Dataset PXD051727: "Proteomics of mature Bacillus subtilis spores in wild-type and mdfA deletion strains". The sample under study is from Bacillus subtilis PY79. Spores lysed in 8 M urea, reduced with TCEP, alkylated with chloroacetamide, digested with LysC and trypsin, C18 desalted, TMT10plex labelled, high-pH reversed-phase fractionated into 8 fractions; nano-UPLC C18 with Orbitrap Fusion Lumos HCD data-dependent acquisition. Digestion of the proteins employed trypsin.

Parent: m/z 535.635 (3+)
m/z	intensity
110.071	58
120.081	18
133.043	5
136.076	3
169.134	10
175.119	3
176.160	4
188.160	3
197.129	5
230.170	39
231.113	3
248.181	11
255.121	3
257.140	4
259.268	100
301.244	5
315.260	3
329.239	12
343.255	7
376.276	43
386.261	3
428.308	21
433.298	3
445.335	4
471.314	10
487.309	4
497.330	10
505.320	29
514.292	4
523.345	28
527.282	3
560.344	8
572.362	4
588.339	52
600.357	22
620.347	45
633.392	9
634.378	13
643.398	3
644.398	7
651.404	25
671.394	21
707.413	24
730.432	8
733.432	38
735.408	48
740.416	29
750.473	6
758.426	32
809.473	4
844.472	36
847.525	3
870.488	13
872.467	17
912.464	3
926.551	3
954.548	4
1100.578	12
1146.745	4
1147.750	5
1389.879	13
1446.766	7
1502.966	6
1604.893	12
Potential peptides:
1. [TMT6plex]-VVC[Carbamidomethyl]FHLDEK[TMT6plex] 0.99
Molecular formula: C67[13C]8H119N15[15N]2O19S | Calculated monoisotopic mass: 1603.8798 Da | Matched intensity: 54% | Bonds covered: 8 of 8 | Residues whose order the peaks leave open: none
Peak annotations: 376.276 -> y1 | 505.320 -> y2 | 620.347 -> y3 | 733.432 -> y4 | 870.488 -> y5 | 329.239 -> b1 | 428.308 -> b2 | 588.339 -> b3 | 735.408 -> b4 | 872.467 -> b5 | 1100.578 -> b7 | 487.309 -> y2-H2O | 301.244 -> a1 | 560.344 -> a3 | 707.413 -> a4 | 844.472 -> a5 | 1604.893 -> prec | 110.071 -> imm H | 120.081 -> imm F | 133.043 -> imm C(cam) | 230.170 -> tag ion